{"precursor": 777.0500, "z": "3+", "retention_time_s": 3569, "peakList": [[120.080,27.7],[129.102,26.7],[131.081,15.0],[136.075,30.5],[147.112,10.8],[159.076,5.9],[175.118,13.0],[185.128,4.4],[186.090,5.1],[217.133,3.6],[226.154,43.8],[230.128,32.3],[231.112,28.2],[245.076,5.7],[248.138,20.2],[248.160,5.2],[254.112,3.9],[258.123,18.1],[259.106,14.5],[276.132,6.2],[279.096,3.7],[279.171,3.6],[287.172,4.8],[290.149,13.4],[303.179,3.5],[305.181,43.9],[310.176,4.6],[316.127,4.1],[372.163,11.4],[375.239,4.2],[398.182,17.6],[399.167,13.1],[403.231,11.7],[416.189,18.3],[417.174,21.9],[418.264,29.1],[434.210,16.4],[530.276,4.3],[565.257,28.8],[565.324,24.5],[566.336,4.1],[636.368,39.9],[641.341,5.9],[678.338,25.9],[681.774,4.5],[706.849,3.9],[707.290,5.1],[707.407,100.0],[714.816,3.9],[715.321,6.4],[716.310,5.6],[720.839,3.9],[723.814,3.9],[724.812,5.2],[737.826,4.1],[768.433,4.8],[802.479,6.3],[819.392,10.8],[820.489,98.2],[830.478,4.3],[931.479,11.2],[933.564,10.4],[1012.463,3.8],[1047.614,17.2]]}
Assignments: [(147.112, "y1"), (248.160, "y2"), (305.181, "y3"), (418.264, "y4"), (636.368, "y6"), (707.407, "y7"), (820.489, "y8"), (933.564, "y9"), (1047.614, "y10"), (416.189, "b7++"), (129.102, "y1-H2O"), (287.172, "y3-H2O"), (310.176, "y6-NH3++"), (802.479, "y8-H2O"), (131.081, "int. GT-CO"), (159.076, "int. GT"), (185.128, "int. IA"), (226.154, "int. PK"), (290.149, "int. AAF"), (403.231, "int. IAAF"), (120.080, "immonium F"), (136.075, "immonium Y")]
Match: (+43.01)-FGTPKPC(+57.02)QYC(+57.02)NIIAAFIGTK
Posterior probability: 99%
Modifications: carbamylation on the N-terminus, carbamidomethylation on C7 and carbamidomethylation on C10
Molecular formula: C105H161N27O29S2
Error: -4.9 ppm
Bonds covered: 10 of 19
Precursor neutral mass: 2328.128 Da

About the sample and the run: The sample originates from Homo sapiens. Peptides were fragmented with HCD.